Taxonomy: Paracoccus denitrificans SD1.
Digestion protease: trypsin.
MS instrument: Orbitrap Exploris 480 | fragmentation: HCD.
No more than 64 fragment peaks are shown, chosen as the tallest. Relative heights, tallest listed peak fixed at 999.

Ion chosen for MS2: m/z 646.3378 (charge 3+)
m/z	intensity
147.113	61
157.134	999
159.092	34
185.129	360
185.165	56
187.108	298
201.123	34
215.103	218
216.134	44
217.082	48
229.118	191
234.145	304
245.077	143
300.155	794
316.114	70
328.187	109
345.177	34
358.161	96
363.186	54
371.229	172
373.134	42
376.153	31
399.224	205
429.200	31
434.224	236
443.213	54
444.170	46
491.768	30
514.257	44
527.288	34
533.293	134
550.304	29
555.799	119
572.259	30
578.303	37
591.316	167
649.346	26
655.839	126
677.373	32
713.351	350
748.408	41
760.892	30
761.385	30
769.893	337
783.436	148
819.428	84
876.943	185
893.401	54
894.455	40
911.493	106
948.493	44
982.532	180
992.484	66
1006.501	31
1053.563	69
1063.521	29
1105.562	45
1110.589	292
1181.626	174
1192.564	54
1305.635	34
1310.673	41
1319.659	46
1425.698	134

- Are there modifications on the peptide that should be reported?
  No modifications to list.

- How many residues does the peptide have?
  The peptide has 19 residues.

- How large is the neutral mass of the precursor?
  Neutral mass = 3 × (m/z − 1.00728) = 1935.992 Da.

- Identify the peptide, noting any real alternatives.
  1) AIDVIDEAGAAQHLVAESK (0.99)

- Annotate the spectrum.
  y1	147.11
y2	234.15
y3	363.19
y4	434.22
y5	533.29
y7	783.44
y8	911.49
y9	982.53
y9²⁺	491.77
y10	1053.56
y10²⁺	527.29
y11	1110.59
y11²⁺	555.80
y12	1181.63
y12²⁺	591.32
y13	1310.67
y13²⁺	655.84
y14	1425.70
y14²⁺	713.35
y15²⁺	769.89
y16²⁺	819.43
y17²⁺	876.94
b2	185.13
b3	300.16
b4	399.22
y2-H2O	216.13
y3-H2O	345.18
y15-H2O²⁺	760.89
y15-NH3²⁺	761.39
a2	157.13
a4	371.23
internal DV-CO	187.11
internal ID-CO	201.12
internal DV	215.10
internal ES	217.08
internal ID	229.12
internal DE	245.08
internal DEA	316.11
internal IDV	328.19
internal IDE	358.16
internal DEAG	373.13
internal IDEA	429.20
internal DVID	443.21

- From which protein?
  ATP-dependent Clp protease, ATP-binding subunit clpA (Pden_3812, A1B8N4), residues 407 to 425.

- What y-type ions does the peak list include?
  y1, y2, y3, y4, y5, y7, y8, y9, y10, y11, y12, y13, y14, y15, y16 and y17.

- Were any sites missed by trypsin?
  None present.